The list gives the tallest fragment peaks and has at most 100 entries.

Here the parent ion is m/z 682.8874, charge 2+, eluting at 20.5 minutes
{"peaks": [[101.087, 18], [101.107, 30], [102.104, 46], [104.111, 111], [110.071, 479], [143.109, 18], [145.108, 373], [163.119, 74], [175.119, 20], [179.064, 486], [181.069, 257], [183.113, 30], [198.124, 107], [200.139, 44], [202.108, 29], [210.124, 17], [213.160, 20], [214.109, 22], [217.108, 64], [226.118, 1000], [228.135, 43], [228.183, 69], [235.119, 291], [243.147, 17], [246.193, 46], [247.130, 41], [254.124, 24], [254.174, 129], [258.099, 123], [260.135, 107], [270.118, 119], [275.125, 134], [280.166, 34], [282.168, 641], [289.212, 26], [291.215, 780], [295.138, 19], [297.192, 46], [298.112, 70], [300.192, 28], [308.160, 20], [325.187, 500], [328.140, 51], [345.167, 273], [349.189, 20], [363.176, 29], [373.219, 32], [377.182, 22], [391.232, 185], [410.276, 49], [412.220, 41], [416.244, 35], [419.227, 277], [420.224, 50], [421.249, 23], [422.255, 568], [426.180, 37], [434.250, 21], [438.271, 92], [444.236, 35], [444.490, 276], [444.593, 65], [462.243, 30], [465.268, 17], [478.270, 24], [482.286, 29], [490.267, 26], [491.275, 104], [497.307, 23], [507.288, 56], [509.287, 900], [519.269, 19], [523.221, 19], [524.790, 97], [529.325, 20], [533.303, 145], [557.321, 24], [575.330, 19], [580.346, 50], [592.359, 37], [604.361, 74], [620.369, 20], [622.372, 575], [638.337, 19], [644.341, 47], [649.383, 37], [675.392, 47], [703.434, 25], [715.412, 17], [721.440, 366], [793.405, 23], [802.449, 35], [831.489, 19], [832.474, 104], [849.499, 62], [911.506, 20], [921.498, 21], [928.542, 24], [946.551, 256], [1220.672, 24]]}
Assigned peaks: 291.22: y1, 422.26: y2, 509.29: y3, 622.37: y4, 721.44: y5, 849.50: y6, 946.55: y7, 282.17: b1, 419.23: b2, 644.34: b4, 491.28: y3-H2O, 604.36: y4-H2O, 703.43: y5-H2O, 831.49: y6-H2O, 832.47: y6-NH3, 416.24: y6-H2O++, 928.54: y7-H2O, 465.27: y7-NH3++, 533.30: y8-H2O++, 254.17: a1, 391.23: a2, 198.12: internal PQ-CO, 200.14: internal QV-CO, 213.16: internal VL, 226.12: internal PQ, 228.14: internal QV, 235.12: internal HP, 300.19: internal VLS, 325.19: internal PQV, 363.18: internal HPQ, 438.27: internal PQVL, 462.24: internal HPQV, 110.07: imm H, 145.11: cleaved tag, 420.22: b2 M+1
Match: [iTRAQ4plex]-HHPQVLSMK[iTRAQ4plex] (prob. 99%)
Mods: an iTRAQ 4-plex tag on the N-terminus and an iTRAQ 4-plex tag on K9; Error: -2.6 ppm; From protein: Bifunctional purine biosynthesis protein ATIC (ATIC, P31939); Protein positions: 469-477; Taxon: Homo sapiens

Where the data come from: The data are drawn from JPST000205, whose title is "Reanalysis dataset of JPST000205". Organism(s): Homo sapiens. Sample details: strain: HCT116; material: cells; health: colorectal cancer; itraq mix: metastatic clone (116, 117) vs non-metastatic parent clone (114, 115). The enzyme used for digestion was trypsin. The instrument used was LTQ Orbitrap Velos.